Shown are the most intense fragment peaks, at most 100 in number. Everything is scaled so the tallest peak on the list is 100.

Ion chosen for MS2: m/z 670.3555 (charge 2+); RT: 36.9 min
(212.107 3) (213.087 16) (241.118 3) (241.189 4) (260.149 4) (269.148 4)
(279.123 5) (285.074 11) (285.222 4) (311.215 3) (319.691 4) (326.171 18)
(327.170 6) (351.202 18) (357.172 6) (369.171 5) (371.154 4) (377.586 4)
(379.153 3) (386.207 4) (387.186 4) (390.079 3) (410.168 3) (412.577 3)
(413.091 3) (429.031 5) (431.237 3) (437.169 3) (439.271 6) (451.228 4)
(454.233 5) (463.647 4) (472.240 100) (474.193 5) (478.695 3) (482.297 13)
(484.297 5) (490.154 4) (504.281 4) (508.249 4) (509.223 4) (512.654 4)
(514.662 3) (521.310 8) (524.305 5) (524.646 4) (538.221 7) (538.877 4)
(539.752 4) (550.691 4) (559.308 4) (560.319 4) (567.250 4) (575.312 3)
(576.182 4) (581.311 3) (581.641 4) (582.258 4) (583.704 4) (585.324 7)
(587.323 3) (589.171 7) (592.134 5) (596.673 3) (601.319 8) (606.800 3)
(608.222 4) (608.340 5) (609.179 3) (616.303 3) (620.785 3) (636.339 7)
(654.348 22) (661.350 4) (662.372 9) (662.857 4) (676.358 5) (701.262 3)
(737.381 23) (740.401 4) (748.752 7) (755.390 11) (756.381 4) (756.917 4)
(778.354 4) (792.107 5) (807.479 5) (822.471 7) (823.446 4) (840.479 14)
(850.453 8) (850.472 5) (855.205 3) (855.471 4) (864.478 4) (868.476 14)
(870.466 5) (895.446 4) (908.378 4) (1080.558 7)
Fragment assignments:
* 472.240 = y4
* 585.324 = y5 +I
* 482.297 = b5
* 654.348 = b7 +GD
* 755.390 = b8 +T
* 868.476 = b9 +I
* 1080.558 = b11 +PD
* 357.172 = y3-H2O
* 454.233 = y4-H2O
* 351.202 = b4-H2O
* 521.310 = b6-H2O
* 636.339 = b7-H2O
* 737.381 = b8-H2O
* 850.472 = b9-H2O
* 840.479 = a9
* 661.350 = precursor-H2O^2+
* 326.171 = IPD internal
* 387.186 = TIGD internal
Putative peptide: PGLTIGDTIPDLQ
Certainty: 90%
Modified residues: none | Molecular formula: C59H98N14O21 | Theoretical neutral mass: 1338.7031 Da | Explained intensity: 44% | Neutral mass: 1338.696 Da | Termini: one end was not made by the enzyme | Order not fixed by the main ion series: P1-I5, G6-D7, P10-D11, L12-Q13

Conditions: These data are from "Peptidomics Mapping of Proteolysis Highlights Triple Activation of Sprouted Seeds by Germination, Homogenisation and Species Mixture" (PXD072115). Endogenous peptides loaded on EvoTips; EvoSep One 30 samples-per-day method on a C18 Endurance column (15 cm), 44 min gradient; timsTOF Pro positive mode with TIMS and PASEF data-dependent acquisition, m/z 100-1700. The instrument was timsTOF Pro.